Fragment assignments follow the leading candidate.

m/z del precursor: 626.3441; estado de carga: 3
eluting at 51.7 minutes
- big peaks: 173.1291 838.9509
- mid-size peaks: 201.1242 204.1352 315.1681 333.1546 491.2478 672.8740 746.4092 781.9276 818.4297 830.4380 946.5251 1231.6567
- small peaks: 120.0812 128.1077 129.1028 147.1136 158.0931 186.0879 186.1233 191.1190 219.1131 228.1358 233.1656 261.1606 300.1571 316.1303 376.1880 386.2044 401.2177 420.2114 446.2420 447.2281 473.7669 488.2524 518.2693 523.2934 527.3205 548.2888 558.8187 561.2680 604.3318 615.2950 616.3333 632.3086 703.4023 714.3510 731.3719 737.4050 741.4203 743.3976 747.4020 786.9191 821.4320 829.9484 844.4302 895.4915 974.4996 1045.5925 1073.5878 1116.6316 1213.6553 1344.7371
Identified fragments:
imm(F)	120.0812
y1-H2O	129.1028
y1	147.1136
internal NA-CO	158.0931
a2	173.1291
internal NA	186.0879
y2-H2O	186.1233
internal AF-CO	191.1190
b2	201.1242
y2	204.1352
internal AF	219.1131
internal LN	228.1358
internal FL-CO	233.1656
internal FL	261.1606
internal LDA	300.1571
b3	315.1681
internal NAF	333.1546
internal FLD	376.1880
b4	386.2044
y4	420.2114
internal LNAF	446.2420
internal AFLD	447.2281
y9^2	473.7669
y5	491.2478
y11^2	558.8187
y6	604.3318
y12^2	616.3333
y13^2	672.8740
y7	703.4023
y14-H2O^2	737.4050
y14^2	746.4092
y15^2	781.9276
y8	818.4297
y16-H2O^2	829.9484
y16-NH3^2	830.4380
y16^2	838.9509
y17^2	895.4915
y9	946.5251
y10	1045.5925
y11	1116.6316
y12-H2O	1213.6553
y12	1231.6567
y13	1344.7371
Sequences that fit:
  SLNAFLDAVKDVLASEGK (confidence 99%)
Explained intensity: 93% | Bonds covered: 16 of 17 | From protein: DNA-binding protein HU (hup-3, Q72B43) | Protein's organism: Nitratidesulfovibrio vulgaris | Measured neutral mass: 1876.010 Da

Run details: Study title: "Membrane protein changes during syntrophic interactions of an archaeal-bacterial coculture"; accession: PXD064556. Organisms in this study: Nitratidesulfovibrio vulgaris str. Hildenborough and Methanococcus maripaludis S2. Stationary-phase cells pelleted, washed, sonicated in Tris; 100 µg protein reduced, alkylated and trypsin-digested by protein aggregation capture; peptides analysed by EASY nanoLC1000 with Orbitrap Exploris 480 MS/MS, label-free. Sample conditions: material: whole cells; medium: CCMA medium, anaerobic, 37 °C; time: stationary phase. The protease here was trypsin. Acquisition: HCD on Orbitrap Exploris 480.